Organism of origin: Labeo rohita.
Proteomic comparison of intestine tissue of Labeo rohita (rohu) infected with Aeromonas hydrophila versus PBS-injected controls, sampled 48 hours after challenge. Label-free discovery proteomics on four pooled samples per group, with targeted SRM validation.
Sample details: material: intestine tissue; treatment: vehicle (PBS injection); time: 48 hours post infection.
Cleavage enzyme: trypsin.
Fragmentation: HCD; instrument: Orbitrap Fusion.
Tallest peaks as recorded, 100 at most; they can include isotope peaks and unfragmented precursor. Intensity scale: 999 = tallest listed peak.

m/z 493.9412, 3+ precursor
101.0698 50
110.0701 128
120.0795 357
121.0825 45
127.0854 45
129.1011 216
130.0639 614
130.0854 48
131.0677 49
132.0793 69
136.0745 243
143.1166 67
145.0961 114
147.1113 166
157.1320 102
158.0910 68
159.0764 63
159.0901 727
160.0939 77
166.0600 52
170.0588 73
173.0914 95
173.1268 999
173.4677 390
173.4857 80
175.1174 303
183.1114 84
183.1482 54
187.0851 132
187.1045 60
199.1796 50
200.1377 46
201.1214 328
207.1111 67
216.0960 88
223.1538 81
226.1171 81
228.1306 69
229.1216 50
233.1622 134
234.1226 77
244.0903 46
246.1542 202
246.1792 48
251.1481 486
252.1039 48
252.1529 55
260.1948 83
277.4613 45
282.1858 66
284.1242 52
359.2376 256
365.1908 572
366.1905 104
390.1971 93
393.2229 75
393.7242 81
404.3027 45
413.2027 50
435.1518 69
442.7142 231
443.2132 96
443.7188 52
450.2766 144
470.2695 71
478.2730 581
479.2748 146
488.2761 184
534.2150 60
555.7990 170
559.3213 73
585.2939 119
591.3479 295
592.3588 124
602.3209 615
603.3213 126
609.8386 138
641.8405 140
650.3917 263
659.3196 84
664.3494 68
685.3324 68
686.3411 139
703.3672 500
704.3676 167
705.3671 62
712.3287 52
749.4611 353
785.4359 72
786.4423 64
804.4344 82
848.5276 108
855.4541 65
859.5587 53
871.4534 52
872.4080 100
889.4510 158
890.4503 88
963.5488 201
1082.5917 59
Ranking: {"LHNIIWTNELAR": "99%"}
Mods: none | Monoisotopic mass: 1478.7994 Da | Precursor mass error: +1.6 ppm | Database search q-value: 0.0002 | Protein: Retinol dehydrogenase 12 (H4Q32_019623, A0ABQ8LMQ9) | Residues: 235-246 | Species: Labeo rohita | Order taken from the database: L1-H2
Peak assignments: imm(H) at 110.0701; y1-NH3 at 158.0910; imm(W) at 159.0901; imm(W) M+1 at 160.0939; y1 at 175.1174; a2 at 223.1538; y2 at 246.1542; b2 at 251.1481; b2 M+1 at 252.1529; y3 at 359.2376; b3 at 365.1908; b3 M+1 at 366.1905; a4 at 450.2766; y4-H2O at 470.2695; b4 at 478.2730; b4 M+1 at 479.2748; y4 at 488.2761; y5-NH3 at 585.2939; y5 at 602.3209; y5 M+1 at 603.3213; y6-NH3 at 686.3411; y6 at 703.3672; y6 M+1 at 704.3676; y6 M+2 at 705.3671; y7 at 889.4510; y7 M+1 at 890.4503
Looks chimeric with: TVTAM[Oxidation]DVVYALKR/3 at m/z 494.94, with b2 at 201.1214; y5 at 650.3917; y6 at 749.4611; y7 at 848.5276; y8 at 963.5488